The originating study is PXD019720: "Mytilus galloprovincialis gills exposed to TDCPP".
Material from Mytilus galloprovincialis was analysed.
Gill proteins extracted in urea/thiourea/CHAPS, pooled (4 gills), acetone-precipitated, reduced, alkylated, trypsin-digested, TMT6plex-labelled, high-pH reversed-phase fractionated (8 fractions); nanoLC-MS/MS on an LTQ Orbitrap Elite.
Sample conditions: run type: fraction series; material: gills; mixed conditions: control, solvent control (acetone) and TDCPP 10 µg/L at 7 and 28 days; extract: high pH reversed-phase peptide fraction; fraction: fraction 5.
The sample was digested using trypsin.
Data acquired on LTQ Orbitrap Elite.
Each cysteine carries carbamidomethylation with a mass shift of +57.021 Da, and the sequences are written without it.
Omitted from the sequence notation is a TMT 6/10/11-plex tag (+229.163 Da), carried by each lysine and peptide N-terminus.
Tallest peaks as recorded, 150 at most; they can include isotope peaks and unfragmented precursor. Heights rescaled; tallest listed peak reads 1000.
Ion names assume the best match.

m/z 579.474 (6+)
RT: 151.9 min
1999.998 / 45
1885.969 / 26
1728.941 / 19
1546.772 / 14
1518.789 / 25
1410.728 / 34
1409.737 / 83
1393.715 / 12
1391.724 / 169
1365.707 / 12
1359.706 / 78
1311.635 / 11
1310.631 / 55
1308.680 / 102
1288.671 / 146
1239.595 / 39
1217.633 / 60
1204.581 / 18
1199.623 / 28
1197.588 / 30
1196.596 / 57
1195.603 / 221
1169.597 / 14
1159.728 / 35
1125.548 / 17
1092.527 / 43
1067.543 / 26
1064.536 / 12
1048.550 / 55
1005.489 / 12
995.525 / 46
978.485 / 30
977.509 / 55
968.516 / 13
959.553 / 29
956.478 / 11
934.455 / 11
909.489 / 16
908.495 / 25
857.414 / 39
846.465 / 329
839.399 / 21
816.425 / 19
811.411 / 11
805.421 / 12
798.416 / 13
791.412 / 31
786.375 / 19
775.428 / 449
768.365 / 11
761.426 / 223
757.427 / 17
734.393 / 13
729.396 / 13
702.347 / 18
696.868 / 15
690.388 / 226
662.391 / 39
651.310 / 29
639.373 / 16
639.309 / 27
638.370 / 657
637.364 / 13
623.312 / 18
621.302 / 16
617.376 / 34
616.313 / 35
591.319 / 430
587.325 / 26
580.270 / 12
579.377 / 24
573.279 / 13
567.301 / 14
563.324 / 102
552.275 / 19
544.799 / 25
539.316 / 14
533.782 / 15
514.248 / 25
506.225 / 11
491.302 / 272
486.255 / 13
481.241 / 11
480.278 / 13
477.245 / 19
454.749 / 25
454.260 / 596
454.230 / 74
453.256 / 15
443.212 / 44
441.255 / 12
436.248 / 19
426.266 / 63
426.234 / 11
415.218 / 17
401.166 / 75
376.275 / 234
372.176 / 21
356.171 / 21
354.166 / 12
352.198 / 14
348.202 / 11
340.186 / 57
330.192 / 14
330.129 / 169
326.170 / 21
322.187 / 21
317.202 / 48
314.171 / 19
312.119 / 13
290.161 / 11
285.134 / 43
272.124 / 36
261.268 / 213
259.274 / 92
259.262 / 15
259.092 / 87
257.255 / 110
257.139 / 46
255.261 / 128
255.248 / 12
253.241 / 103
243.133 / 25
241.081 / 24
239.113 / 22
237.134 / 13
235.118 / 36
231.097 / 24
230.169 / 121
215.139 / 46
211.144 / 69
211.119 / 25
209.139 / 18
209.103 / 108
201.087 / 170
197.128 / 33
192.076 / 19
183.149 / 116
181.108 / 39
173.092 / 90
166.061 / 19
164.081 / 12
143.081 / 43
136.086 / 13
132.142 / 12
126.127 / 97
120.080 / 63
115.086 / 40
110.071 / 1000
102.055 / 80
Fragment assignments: {"376.275": "y1+ +K", "491.302": "y2+ +D", "638.370": "y3+ +F", "775.428": "y4+ +H", "846.465": "y5+ +A", "959.553": "y6+ +I", "480.278": "y6++", "544.799": "y7++ +E", "1217.633": "y8+ +E", "1288.671": "y9+ +A", "1359.706": "y10+ +A", "1391.724": "y23++", "317.202": "b1+ +S", "454.260": "b2+ +H", "591.319": "b3+ +H", "690.388": "b4+ +V", "761.426": "b5+ +A", "908.495": "b6+ +F", "454.749": "b6++", "995.525": "b7+ +S", "533.782": "b8++ +A", "1195.603": "b9+ +E", "1308.680": "b10+ +L", "1409.737": "b11+ +T", "1885.969": "b15+", "1999.998": "b16+ +N", "1199.623": "y8-H2O+", "436.248": "b2-H2O+", "977.509": "b7-H2O+", "1048.550": "b8-H2O+", "426.266": "a2+", "563.324": "a3+", "662.391": "a4+", "115.086": "internal-AA-CO", "143.081": "internal-AA", "173.092": "internal-AE-CO", "181.108": "internal-AH-CO", "183.149": "internal-PI-CO", "197.128": "internal-LT-H2O", "201.087": "internal-AE", "209.103": "internal-AH", "209.139": "internal-HV-CO", "211.119": "internal-TH-CO", "211.144": "internal-PI", "215.139": "internal-LT", "231.097": "internal-EE-CO", "235.118": "internal-HP", "237.134": "internal-HV", "239.113": "internal-TH", "241.081": "internal-EE-H2O", "243.133": "internal-EL", "257.139": "internal-HF-CO", "259.092": "internal-EE", "272.124": "internal-AAE", "285.134": "internal-HF", "312.119": "internal-AEE-H2O", "314.171": "internal-AEL", "322.187": "internal-IAH", "330.129": "internal-AEE", "340.186": "internal-PIE", "348.202": "internal-HPI", "352.198": "internal-LTH", "354.166": "internal-EEI-H2O", "356.171": "internal-AHF", "372.176": "internal-EEI", "401.166": "internal-AAEE", "415.218": "internal-AELT", "443.212": "internal-AEEI", "454.230": "internal-PIEN", "477.245": "internal-HPIE", "481.241": "internal-ELTH", "102.055": "imm E", "110.071": "imm H", "120.080": "imm F", "230.169": "intact tag", "126.127": "reporter", "639.373": "y3+ 13C", "1196.596": "b9+ 13C"}
Possible peptides: {"SHHVAFSAELTHPIENIAAEEIAHFDK": 0.99}
PTMs: only the fixed ones
Formula: C151[13C]8H241N39[15N]2O46
Calculated mass: 3470.7988 Da
Intensity explained: 81%
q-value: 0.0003